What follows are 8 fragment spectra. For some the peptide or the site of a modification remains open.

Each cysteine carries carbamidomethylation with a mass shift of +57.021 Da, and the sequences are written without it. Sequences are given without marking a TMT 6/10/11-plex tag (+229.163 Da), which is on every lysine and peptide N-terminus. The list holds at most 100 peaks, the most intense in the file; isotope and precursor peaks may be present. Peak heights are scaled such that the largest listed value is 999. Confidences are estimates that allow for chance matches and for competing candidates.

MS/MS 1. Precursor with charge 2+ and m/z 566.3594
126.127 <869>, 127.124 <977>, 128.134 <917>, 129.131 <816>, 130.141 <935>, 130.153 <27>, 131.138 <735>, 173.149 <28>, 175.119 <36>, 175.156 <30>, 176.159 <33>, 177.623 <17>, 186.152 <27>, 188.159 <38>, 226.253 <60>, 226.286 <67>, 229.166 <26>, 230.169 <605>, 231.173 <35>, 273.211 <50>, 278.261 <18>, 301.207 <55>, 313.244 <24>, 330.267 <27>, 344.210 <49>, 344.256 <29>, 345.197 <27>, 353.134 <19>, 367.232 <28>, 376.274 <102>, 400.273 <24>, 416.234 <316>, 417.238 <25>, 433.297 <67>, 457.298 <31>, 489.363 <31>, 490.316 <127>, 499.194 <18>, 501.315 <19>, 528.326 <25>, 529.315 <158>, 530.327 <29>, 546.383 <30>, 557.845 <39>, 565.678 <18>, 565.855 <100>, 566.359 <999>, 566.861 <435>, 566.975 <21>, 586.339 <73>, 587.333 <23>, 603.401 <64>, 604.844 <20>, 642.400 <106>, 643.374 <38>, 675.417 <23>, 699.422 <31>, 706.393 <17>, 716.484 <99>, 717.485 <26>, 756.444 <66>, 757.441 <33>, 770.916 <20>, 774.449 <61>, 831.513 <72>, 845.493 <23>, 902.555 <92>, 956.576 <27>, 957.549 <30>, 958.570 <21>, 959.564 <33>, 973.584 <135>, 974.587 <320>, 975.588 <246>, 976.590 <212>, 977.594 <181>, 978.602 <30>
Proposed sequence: unknown
Neutral mass: 1130.704 Da

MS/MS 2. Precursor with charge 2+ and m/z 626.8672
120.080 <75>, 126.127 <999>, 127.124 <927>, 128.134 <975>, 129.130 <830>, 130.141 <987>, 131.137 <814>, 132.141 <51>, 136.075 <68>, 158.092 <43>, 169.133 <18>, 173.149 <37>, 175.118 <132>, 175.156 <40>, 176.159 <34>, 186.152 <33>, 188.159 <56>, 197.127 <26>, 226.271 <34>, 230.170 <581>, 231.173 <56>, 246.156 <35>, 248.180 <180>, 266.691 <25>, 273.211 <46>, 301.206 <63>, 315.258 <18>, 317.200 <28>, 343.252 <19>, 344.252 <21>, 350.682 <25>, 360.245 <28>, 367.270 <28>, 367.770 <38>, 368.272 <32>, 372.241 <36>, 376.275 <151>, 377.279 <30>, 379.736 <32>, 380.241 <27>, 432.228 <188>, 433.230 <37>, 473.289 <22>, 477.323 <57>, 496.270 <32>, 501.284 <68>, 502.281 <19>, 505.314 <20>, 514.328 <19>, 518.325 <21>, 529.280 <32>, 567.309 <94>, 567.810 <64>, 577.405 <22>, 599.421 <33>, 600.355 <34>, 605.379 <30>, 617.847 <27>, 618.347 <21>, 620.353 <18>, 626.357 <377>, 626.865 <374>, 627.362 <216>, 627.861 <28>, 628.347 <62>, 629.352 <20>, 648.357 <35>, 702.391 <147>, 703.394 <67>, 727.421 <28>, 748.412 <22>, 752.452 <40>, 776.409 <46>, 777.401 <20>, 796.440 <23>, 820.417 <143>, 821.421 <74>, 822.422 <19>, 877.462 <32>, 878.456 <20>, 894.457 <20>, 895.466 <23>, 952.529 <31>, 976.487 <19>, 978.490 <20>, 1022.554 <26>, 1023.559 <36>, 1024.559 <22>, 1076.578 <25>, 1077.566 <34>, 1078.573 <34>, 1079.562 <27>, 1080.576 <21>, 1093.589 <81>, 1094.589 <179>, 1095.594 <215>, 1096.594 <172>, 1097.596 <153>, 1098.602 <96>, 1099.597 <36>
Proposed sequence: no confident match
Neutral mass: 1251.720 Da

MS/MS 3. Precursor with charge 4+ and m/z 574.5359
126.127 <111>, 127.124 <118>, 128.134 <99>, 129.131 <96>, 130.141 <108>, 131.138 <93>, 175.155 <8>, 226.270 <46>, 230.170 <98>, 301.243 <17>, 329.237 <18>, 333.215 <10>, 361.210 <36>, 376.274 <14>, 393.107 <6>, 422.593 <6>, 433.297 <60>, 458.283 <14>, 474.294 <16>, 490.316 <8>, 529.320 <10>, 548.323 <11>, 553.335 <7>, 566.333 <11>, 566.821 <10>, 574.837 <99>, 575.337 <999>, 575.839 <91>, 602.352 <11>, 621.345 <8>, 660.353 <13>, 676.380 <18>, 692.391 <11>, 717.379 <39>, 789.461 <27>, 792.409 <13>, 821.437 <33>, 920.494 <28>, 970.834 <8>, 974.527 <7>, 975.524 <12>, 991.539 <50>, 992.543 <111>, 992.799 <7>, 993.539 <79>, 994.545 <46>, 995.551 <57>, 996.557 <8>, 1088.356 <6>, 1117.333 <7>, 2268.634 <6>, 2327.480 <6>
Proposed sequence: unassigned
Neutral mass: 2294.114 Da

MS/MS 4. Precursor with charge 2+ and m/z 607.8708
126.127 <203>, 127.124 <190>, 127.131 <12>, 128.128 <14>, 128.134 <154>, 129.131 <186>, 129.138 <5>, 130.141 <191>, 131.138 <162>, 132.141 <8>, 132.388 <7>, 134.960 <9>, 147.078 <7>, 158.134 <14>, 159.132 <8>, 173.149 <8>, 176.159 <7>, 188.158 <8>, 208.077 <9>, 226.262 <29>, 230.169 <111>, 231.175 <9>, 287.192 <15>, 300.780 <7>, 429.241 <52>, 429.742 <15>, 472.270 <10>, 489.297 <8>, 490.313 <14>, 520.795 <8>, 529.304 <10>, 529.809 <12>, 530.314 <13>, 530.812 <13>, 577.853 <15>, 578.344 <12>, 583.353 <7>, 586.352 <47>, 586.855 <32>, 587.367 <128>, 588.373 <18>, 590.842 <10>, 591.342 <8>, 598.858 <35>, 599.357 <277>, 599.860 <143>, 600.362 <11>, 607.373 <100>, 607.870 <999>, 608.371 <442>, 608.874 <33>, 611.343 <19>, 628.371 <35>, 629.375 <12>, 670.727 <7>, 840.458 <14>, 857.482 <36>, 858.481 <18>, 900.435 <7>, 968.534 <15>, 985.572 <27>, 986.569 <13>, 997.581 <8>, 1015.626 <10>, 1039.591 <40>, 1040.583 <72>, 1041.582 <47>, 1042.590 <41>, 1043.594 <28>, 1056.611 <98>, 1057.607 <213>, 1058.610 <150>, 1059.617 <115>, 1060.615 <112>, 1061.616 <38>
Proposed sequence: GGQRPGGK - 55%; none of these - 45%
Neutral mass: 1213.727 Da
Fragment annotation: [(126.13, "reporter"), (127.12, "reporter"), (127.13, "reporter"), (128.13, "reporter"), (128.13, "reporter"), (129.13, "reporter"), (129.14, "reporter"), (130.14, "reporter"), (131.14, "reporter"), (132.14, "reporter isotope"), (230.17, "cleaved tag"), (231.18, "cleaved tag isotope"), (287.19, "b(1)"), (472.27, "b(3)"), (490.31, "y(3)"), (587.37, "y(4)"), (588.37, "y(4) isotope"), (598.86, "p-H2O²⁺"), (599.36, "p-NH3²⁺"), (599.86, "p-NH3²⁺ isotope"), (600.36, "p-NH3²⁺ 2nd isotope"), (607.87, "p²⁺"), (608.37, "p²⁺ isotope"), (608.87, "p²⁺ 2nd isotope"), (611.34, "b(4)-NH3"), (628.37, "b(4)"), (629.38, "b(4) isotope")]

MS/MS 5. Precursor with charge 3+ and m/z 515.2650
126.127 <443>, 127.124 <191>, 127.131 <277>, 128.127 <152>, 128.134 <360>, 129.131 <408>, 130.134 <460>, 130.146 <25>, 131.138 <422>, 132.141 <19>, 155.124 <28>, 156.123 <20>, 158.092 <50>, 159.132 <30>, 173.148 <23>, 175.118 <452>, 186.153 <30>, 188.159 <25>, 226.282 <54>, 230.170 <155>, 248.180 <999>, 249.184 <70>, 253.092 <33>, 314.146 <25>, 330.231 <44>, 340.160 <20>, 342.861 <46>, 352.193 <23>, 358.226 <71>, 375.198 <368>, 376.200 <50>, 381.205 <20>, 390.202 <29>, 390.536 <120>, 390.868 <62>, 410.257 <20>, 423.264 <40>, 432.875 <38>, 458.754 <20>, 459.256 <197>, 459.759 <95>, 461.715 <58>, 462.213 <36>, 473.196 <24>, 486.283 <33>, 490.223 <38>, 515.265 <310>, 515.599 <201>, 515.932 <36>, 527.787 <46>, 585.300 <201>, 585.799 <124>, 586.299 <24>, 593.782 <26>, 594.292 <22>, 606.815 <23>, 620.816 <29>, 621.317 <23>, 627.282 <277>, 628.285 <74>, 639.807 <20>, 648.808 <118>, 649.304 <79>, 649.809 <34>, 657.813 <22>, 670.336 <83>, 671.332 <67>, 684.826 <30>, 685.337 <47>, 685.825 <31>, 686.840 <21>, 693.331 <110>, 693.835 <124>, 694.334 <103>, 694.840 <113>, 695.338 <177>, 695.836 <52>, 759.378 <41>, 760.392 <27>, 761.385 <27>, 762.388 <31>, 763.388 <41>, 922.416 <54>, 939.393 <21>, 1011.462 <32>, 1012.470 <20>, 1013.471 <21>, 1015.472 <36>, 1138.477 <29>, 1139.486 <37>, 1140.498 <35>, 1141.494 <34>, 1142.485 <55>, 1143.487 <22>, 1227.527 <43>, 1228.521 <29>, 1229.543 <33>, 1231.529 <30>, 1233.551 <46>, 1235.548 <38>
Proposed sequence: unidentified
Neutral mass: 1542.773 Da

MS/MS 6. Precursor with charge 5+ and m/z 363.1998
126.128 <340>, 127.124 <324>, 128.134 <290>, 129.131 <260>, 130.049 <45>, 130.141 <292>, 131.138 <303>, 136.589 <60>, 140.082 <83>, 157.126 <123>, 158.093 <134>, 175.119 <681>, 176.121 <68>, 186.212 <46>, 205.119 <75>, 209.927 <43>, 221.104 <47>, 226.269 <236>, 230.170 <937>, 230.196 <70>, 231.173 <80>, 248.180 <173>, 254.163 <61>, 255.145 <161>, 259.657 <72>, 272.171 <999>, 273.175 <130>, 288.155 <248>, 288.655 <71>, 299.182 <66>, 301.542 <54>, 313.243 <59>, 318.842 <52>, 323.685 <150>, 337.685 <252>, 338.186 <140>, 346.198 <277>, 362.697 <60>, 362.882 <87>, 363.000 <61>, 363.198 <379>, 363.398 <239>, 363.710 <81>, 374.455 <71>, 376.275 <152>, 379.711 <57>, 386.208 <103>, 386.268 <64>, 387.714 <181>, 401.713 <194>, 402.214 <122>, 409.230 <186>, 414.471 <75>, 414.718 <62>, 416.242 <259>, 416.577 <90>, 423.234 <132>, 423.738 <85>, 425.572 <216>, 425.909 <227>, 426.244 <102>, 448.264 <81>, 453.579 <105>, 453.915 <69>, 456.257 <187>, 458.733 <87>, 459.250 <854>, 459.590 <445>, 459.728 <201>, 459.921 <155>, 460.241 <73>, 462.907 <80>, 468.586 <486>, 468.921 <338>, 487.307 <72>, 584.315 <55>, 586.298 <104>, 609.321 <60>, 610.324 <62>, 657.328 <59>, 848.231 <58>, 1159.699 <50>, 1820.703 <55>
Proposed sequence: RCGAQDKEHPR - 95%
PTMs: only the fixed ones | Calculated mass: 1810.9626 Da | Share of listed intensity explained: 58% | Organism: Homo sapiens | Neutral mass: 1810.963 Da
Fragment annotation: [(126.13, "reporter"), (127.12, "reporter"), (128.13, "reporter"), (129.13, "reporter"), (130.14, "reporter"), (131.14, "reporter"), (136.59, "y(2)²⁺"), (158.09, "y(1)-NH3"), (175.12, "y(1)"), (176.12, "y(1) isotope"), (205.12, "y(3)²⁺"), (230.17, "cleaved tag"), (231.17, "cleaved tag isotope"), (254.16, "y(2)-H2O"), (255.15, "y(2)-NH3"), (272.17, "y(2)"), (273.18, "y(2) isotope"), (299.18, "y(5)³⁺"), (337.69, "b(4)²⁺"), (338.19, "b(4)²⁺ isotope"), (363.20, "p⁵⁺"), (363.40, "p⁵⁺ isotope"), (386.27, "b(1)"), (401.71, "b(5)²⁺"), (402.21, "b(5)²⁺ isotope"), (409.23, "y(3)"), (425.57, "b(7)³⁺"), (425.91, "b(7)³⁺ isotope"), (426.24, "b(7)³⁺ 2nd isotope"), (448.26, "y(5)²⁺"), (468.59, "b(8)³⁺"), (468.92, "b(8)³⁺ isotope"), (586.30, "b(3)-NH3"), (657.33, "b(4)-NH3")]

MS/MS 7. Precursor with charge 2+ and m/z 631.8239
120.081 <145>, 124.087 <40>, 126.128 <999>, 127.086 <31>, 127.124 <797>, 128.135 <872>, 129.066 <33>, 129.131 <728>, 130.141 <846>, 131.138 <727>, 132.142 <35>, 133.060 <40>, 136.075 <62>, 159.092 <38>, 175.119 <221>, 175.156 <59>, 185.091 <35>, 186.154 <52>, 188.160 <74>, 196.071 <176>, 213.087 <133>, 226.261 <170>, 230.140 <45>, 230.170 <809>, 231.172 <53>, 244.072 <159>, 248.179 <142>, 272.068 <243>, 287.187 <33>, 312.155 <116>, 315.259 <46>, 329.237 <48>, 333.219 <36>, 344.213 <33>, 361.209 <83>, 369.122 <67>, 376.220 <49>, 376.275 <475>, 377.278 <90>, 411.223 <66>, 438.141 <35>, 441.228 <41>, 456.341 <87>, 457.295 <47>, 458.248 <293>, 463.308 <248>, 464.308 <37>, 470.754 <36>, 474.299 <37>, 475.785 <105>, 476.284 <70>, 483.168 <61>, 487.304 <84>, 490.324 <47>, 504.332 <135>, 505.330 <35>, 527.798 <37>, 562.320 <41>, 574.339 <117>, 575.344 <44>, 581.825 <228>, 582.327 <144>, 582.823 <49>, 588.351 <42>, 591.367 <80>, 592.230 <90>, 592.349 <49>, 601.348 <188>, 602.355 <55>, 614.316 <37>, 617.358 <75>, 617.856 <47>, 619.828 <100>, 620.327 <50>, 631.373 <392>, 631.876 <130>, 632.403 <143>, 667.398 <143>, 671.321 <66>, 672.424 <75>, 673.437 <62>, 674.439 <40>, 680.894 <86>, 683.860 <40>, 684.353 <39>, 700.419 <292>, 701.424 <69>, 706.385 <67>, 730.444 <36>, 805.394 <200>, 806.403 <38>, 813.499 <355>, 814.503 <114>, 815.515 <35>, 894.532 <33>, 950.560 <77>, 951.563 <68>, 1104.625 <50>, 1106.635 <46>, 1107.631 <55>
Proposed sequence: none found
Neutral mass: 1261.633 Da

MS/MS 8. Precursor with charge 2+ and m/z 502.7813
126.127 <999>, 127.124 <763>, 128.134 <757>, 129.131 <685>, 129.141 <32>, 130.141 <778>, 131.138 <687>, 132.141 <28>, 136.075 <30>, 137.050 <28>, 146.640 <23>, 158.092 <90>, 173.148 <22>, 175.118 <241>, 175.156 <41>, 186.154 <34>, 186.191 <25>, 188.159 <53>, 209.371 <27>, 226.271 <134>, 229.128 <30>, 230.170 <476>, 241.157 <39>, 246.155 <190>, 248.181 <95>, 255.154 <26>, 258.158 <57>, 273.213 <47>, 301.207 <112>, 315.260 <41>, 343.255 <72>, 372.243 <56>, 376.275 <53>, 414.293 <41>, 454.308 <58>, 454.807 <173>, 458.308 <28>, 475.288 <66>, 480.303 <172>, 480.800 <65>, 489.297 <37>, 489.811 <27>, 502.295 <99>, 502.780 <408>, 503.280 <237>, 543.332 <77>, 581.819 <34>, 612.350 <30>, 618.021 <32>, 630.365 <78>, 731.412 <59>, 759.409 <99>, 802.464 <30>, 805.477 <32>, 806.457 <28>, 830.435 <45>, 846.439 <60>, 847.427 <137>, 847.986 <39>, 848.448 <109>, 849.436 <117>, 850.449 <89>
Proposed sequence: ALESEAR - 80%; none of these - 20%
Neutral mass: 1003.548 Da
Fragment annotation: [(126.13, "reporter"), (127.12, "reporter"), (128.13, "reporter"), (129.13, "reporter"), (129.14, "reporter"), (130.14, "reporter"), (131.14, "reporter"), (132.14, "reporter isotope"), (158.09, "y(1)-NH3"), (175.12, "y(1)"), (229.13, "y(2)-NH3"), (230.17, "cleaved tag"), (246.16, "y(2)"), (273.21, "a(1)"), (301.21, "b(1)"), (414.29, "b(2)"), (502.78, "p²⁺"), (503.28, "p²⁺ isotope"), (543.33, "b(3)"), (612.35, "b(4)-H2O"), (630.37, "b(4)"), (731.41, "a(5)"), (759.41, "b(5)"), (830.44, "b(6)")]

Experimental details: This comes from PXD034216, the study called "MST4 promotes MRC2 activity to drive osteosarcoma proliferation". This sample is of Homo sapiens origin. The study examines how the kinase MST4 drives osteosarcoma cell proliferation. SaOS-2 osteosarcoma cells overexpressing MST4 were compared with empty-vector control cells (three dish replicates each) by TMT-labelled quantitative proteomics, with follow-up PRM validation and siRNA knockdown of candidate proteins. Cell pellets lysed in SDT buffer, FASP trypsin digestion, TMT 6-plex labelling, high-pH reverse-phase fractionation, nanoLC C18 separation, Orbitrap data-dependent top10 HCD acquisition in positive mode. Recorded for this sample: strain: SaOS-2; material: osteosarcoma cells; tmt mix: MST4 overexpression and empty vector control, three replicates each. Proteins were proteolysed with trypsin. The mass spectrometer used was Orbitrap Fusion, with HCD as the fragmentation method.